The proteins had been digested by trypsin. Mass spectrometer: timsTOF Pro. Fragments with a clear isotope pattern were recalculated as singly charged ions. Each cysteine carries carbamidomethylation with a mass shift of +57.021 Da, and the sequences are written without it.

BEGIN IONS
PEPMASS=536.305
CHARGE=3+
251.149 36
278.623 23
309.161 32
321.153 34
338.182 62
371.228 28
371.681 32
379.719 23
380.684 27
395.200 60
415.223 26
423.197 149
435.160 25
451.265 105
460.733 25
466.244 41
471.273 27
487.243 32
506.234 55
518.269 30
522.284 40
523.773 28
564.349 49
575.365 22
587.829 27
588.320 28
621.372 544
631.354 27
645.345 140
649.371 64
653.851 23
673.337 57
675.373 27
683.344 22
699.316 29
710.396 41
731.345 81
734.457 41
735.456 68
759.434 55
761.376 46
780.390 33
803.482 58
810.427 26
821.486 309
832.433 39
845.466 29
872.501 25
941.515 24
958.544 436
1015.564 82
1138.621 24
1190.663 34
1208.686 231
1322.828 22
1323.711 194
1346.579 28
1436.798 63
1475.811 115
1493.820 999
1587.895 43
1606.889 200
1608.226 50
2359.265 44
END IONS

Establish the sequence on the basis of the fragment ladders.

The precursor's neutral mass is 1605.893 Da, given m/z 536.305 and charge 3+.

The y series goes from the C-terminus, and its starting value is water plus a proton (19.018):
y2 338.182: +319.164 = possibly R + Y (order not shown)
y3 451.265: +113.083 = L/I
y4 564.349: +113.084 = L/I
y5 621.372: +57.023 = G
y6 734.457: +113.085 = L/I
y7 821.486: +87.029 = S
y8 958.544: +137.058 = H
y10 1208.686: +250.142 = possibly H + L/I (order not shown)
y11 1323.711: +115.025 = D
y12 1436.798: +113.087 = L/I
y13 1493.820: +57.022 = G
Between the last y ion and the whole peptide (MH+): 113.08 = L/I

Combined: LGLD[250.142 Da]HSLGLL[319.164 Da]. These steps give only the mass of each gap. Each L may be isoleucine.

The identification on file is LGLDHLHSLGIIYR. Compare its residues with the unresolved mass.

250.142: HL, 250.143 by calculation
319.164: YR, 319.164 by calculation
Calculated mass 1605.899 Da; observed 1605.893 Da.

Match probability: 0.99
Assigned peaks: y2 338.182 | y3 451.265 | y4 564.349 | y5 621.372 | y6 734.457 | y7 821.486 | y8 958.544 | y10 1208.686 | y11 1323.711 | y12 1436.798 | y13 1493.820 | b6 649.371 | b10++ 522.284 | y2-NH3 321.153 | y7-H2O 803.482 | y8-NH3 941.515 | y11-NH3++ 653.851 | y12-NH3++ 710.396 | y13-H2O 1475.811 | b5-H2O 518.269 | b6-H2O 631.354 | int(HL) 251.149 | int(SLGI) 371.228 | int(HSLG) 395.200 | int(GLDH) 423.197